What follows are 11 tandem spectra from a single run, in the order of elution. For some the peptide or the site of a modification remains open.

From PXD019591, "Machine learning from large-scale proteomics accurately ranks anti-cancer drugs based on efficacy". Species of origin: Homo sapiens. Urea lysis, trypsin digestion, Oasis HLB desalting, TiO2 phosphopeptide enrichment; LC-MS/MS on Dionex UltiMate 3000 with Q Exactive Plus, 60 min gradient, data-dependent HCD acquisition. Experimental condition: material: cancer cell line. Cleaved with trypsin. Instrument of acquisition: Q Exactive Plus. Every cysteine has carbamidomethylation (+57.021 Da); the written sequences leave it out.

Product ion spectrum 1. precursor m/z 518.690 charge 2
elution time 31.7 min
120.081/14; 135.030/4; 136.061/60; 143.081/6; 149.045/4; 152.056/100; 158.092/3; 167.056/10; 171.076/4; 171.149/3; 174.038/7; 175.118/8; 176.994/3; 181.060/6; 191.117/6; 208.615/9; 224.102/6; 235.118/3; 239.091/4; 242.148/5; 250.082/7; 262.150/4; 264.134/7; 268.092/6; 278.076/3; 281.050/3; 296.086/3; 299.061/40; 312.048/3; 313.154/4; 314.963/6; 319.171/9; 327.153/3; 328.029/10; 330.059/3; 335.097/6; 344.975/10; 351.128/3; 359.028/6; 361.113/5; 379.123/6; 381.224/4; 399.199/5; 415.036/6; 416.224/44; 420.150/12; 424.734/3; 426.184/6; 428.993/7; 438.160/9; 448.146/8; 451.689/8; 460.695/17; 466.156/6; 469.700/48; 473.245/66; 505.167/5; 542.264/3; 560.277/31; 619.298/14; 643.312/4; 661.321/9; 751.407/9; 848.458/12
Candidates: not identified

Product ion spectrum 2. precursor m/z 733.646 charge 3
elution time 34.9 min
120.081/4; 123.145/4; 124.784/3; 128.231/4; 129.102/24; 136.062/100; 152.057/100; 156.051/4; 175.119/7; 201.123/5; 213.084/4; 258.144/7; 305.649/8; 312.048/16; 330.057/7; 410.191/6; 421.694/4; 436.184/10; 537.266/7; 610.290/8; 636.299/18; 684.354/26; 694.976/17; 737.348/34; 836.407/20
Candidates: no peptide assigned

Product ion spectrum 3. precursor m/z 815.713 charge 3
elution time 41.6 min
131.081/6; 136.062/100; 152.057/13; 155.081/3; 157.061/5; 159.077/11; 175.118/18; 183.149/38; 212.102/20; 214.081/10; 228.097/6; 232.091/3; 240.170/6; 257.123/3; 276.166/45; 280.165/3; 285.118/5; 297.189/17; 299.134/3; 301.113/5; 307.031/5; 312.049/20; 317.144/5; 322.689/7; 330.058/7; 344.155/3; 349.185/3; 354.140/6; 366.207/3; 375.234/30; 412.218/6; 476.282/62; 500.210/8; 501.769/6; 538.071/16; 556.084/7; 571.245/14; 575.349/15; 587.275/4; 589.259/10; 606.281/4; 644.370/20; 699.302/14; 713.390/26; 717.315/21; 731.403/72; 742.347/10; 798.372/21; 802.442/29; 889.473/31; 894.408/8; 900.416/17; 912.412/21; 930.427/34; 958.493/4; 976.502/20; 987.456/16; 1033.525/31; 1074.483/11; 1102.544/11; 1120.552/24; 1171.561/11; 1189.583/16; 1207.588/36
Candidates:
* ASASGSGAQVGGPISSGSSASS(+79.97)VTVTR (confidence 99%)
Elemental formula: C94H162N31O43P | Cleavages seen: 14 of 26
Annotated peaks:
131.081/6 a2; 136.062/100 ?; 152.057/13 ?; 155.081/3 internal GP; 157.061/5 ?; 159.077/11 b2; 175.118/18 y1; 183.149/38 ?; 212.102/20 b3-H2O; 214.081/10 internal SGS-H2O; 228.097/6 ?; 232.091/3 internal SGS; 240.170/6 ?; 257.123/3 internal GAQ; 276.166/45 y2; 280.165/3 ?; 285.118/5 ?; 297.189/17 ?; 299.134/3 b4-H2O; 301.113/5 ?; 307.031/5 ?; 312.049/20 ?; 317.144/5 b4; 322.689/7 y6-H3PO4 2+; 330.058/7 ?; 344.155/3 internal SGAQ; 349.185/3 ?; 354.140/6 ?; 366.207/3 y7-H3PO4 2+; 375.234/30 y3; 412.218/6 ?; 476.282/62 y4; 500.210/8 b7-H2O; 501.769/6 ?; 538.071/16 ?; 556.084/7 ?; 571.245/14 b8-H2O; 575.349/15 y5; 587.275/4 ?; 589.259/10 b8; 606.281/4 ?; 644.370/20 y6-H3PO4; 699.302/14 b9-H2O; 713.390/26 ?; 717.315/21 b9; 731.403/72 y7-H3PO4; 742.347/10 y6; 798.372/21 b10-H2O; 802.442/29 y8-H3PO4; 889.473/31 y9-H3PO4; 894.408/8 ?; 900.416/17 y8; 912.412/21 b12-H2O; 930.427/34 b12; 958.493/4 ?; 976.502/20 y10-H3PO4; 987.456/16 y9; 1033.525/31 y11-H3PO4; 1074.483/11 y10; 1102.544/11 ?; 1120.552/24 y12-H3PO4; 1171.561/11 ?; 1189.583/16 ?; 1207.588/36 y13-H3PO4

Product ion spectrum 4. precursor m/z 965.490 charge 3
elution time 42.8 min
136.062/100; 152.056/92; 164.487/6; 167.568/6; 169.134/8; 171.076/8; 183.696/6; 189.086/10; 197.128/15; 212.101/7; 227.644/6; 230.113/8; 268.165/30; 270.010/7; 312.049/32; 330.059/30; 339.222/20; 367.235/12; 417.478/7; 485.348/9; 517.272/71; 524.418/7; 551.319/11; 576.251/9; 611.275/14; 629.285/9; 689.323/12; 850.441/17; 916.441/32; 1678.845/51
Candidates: unknown

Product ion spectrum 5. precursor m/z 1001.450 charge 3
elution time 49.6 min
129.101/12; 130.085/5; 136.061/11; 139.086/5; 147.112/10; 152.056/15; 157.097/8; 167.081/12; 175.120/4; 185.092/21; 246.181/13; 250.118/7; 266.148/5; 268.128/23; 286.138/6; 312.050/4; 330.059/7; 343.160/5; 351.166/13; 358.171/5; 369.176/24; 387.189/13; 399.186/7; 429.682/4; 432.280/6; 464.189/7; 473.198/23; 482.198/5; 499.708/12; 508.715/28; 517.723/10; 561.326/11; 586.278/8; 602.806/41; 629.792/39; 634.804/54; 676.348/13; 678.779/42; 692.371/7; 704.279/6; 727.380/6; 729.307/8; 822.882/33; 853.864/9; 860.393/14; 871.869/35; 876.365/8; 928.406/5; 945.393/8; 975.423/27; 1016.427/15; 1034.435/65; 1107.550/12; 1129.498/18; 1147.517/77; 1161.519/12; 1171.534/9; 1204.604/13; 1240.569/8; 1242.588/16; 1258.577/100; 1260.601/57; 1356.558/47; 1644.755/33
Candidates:
* NKDSGSDTASAIIPSTTPSVDS(+79.97)DDESVVK (confidence 98%)
Elemental formula: C119H197N32O56P | Cleavages seen: 14 of 28
Annotated peaks:
129.101/12 y1-H2O; 130.085/5 y1-NH3; 136.061/11 ?; 139.086/5 ?; 147.112/10 y1; 152.056/15 ?; 157.097/8 internal PS-CO; 167.081/12 internal PS-H2O; 175.120/4 ?; 185.092/21 internal PS; 246.181/13 y2; 250.118/7 ?; 266.148/5 ?; 268.128/23 internal PST-H2O; 286.138/6 internal PST; 312.050/4 ?; 330.059/7 ?; 343.160/5 ?; 351.166/13 ?; 358.171/5 b3; 369.176/24 ?; 387.189/13 y7-H2O 2+; 399.186/7 internal PSVD; 429.682/4 b9-H2O 2+; 432.280/6 y4; 464.189/7 ?; 473.198/23 b10-H2O 2+; 482.198/5 b10 2+; 499.708/12 ?; 508.715/28 b11-H2O 2+; 517.723/10 b11 2+; 561.326/11 y5; 586.278/8 ?; 602.806/41 ?; 629.792/39 y12-H3PO4 2+; 634.804/54 ?; 676.348/13 y6; 678.779/42 y12 2+; 692.371/7 ?; 704.279/6 b7; 727.380/6 ?; 729.307/8 y13 2+; 822.882/33 y16-H3PO4 2+; 853.864/9 ?; 860.393/14 y8-H3PO4; 871.869/35 y16 2+; 876.365/8 b9; 928.406/5 y17 2+; 945.393/8 b10-H2O; 975.423/27 y9-H3PO4; 1016.427/15 b11-H2O; 1034.435/65 b11; 1107.550/12 ?; 1129.498/18 b12-H2O; 1147.517/77 b12; 1161.519/12 y11-H3PO4; 1171.534/9 ?; 1204.604/13 ?; 1240.569/8 ?; 1242.588/16 b13-H2O; 1258.577/100 y12-H3PO4; 1260.601/57 b13; 1356.558/47 y12; 1644.755/33 y16-H3PO4

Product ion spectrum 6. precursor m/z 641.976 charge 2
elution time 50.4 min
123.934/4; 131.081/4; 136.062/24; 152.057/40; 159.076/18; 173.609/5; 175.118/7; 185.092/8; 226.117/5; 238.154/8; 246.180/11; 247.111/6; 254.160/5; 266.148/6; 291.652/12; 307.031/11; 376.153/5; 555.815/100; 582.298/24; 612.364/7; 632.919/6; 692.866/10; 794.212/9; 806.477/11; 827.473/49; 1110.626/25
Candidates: unassigned

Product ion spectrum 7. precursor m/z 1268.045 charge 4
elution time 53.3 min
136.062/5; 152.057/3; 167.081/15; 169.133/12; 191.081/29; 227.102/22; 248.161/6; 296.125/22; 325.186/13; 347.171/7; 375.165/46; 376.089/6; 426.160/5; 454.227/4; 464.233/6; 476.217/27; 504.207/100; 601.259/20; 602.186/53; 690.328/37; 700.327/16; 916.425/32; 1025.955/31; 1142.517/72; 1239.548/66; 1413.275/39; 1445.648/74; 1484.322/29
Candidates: not identified

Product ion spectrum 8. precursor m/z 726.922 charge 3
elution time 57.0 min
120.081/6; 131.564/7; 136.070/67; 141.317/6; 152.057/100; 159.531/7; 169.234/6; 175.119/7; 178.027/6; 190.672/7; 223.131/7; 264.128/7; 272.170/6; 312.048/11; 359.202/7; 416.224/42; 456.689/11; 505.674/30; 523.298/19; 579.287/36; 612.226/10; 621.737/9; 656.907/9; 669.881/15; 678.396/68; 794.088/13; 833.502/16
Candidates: unknown

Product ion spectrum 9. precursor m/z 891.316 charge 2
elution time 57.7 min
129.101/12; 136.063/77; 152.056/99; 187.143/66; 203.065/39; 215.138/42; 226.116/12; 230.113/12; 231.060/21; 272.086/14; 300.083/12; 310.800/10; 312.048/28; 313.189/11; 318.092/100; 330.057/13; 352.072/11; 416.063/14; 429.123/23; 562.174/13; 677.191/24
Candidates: no peptide assigned

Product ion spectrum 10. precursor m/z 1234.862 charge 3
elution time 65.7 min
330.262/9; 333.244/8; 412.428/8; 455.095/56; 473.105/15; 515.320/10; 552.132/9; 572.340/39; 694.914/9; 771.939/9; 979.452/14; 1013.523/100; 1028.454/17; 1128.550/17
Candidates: no reliable match

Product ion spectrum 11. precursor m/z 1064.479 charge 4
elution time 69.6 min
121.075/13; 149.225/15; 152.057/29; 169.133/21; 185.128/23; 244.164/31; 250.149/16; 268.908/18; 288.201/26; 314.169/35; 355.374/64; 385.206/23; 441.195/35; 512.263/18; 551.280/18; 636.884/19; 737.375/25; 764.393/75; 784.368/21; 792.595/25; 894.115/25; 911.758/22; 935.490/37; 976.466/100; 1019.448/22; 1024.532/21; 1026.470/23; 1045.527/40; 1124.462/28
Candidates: not identified